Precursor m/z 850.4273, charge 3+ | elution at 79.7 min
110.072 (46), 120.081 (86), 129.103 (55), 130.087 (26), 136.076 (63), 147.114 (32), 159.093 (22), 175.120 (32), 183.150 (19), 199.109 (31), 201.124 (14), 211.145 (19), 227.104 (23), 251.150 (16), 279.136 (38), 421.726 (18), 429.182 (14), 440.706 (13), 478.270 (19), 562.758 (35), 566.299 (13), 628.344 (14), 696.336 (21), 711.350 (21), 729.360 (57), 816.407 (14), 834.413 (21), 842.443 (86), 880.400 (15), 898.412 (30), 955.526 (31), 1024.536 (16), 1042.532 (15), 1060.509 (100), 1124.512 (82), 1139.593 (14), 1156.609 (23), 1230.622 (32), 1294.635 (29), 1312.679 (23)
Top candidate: HLDLSYLLSNVGLPEW(ox)SSSM(ox)IR
Probability correct: 0.45
Competing matches: HLDLSYILSNVGLPEW(ox)SSSM(ox)IR (prob. 0.45)
I/L variants: identical fragment masses.
Precursor neutral mass: 2548.260 Da
Explained peaks, taking the likeliest candidate:
imm. H 110.072
imm. Y 136.076
imm. W 159.093
y1 175.120
LP-CO internal 183.150
PE-CO internal 199.109
LS internal 201.124
LP internal 211.145
PE internal 227.104
b2 251.150
b7²⁺ 421.726
PEW(ox) internal 429.182
y7-H2O²⁺ 440.706
b8²⁺ 478.270
y9²⁺ 562.758
b5 566.299
b11²⁺ 628.344
y6 696.336
b6-H2O 711.350
b6 729.360
y7-CH4SO 834.413
b7 842.443
y7-H2O 880.400
y7 898.412
b8 955.526
b9-H2O 1024.536
y9-CH4SO 1060.509
y9 1124.512
b10-NH3 1139.593
b10 1156.609
y11-CH4SO 1230.622
y11 1294.635
b12 1312.679

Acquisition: Digestion of the proteins employed trypsin. Peptides were fragmented with HCD.